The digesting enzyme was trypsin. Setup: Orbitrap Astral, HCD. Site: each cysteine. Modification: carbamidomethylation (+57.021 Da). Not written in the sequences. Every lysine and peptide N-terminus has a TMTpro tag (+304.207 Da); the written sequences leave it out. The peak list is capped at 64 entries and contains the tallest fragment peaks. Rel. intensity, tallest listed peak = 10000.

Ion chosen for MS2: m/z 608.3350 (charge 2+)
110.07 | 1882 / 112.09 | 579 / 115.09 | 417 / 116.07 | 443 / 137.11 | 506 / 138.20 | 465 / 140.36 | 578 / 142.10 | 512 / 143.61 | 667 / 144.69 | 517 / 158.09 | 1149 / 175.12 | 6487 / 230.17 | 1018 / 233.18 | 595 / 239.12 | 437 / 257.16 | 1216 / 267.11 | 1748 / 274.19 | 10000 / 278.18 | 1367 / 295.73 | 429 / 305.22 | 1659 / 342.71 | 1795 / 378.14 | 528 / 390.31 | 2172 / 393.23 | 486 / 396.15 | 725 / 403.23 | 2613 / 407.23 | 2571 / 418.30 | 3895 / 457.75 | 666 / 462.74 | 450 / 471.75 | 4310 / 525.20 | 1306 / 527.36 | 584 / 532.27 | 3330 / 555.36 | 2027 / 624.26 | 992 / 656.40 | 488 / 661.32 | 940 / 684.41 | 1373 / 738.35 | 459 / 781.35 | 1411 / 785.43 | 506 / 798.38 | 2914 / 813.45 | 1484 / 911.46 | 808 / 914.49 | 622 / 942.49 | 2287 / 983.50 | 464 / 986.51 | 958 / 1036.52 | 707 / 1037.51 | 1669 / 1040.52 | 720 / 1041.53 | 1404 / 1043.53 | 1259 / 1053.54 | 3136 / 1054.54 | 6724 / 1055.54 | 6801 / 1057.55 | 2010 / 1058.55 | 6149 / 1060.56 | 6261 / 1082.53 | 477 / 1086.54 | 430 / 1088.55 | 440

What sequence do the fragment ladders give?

The precursor is at m/z 608.3350, its charge is 2+, and its neutral mass is 1214.655 Da.

Series: y; read from: C-terminus; start: water plus a proton (19.018):
y1 175.12: +156.10 = R
y2 274.19: +99.07 = V
y3 403.23: +129.04 = E
y4 532.27: +129.04 = E
y5 661.32: +129.05 = E
y6 798.38: +137.06 = H
Whole peptide (MH+) minus the last y ion: 417.28 = L/I with the terminal +304.21

b series, read from the N-terminus, beginning at a proton (1.007):
b1 418.30: +417.29 = L/I with the terminal +304.21
b2 555.36: +137.06 = H
b3 684.41: +129.05 = E
b4 813.45: +129.04 = E
b5 942.49: +129.04 = E
Remainder from the last b ion to MH+ minus water: 255.16 = a mass that would fit R + V

Assigned peptide IHEEEVR, theoretical mass 1214.658 Da. Telling L from I takes more than these masses.

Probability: 0.99
Peaks accounted for:
175.12  y1
274.19  y2
403.23  y3
532.27  y4
661.32  y5
798.38  y6
418.30  b1
555.36  b2
684.41  b3
813.45  b4
407.23  b4++
942.49  b5
471.75  b5++
158.09  y1-NH3
257.16  y2-NH3
781.35  y6-NH3
462.74  b5-H2O++
390.31  a1
527.36  a2
656.40  a3
914.49  a5
267.11  int. HE
378.14  int. HEE-H2O
396.15  int. HEE
525.20  int. HEEE
110.07  immonium H
112.09  immonium R-NH3
305.22  cleaved tag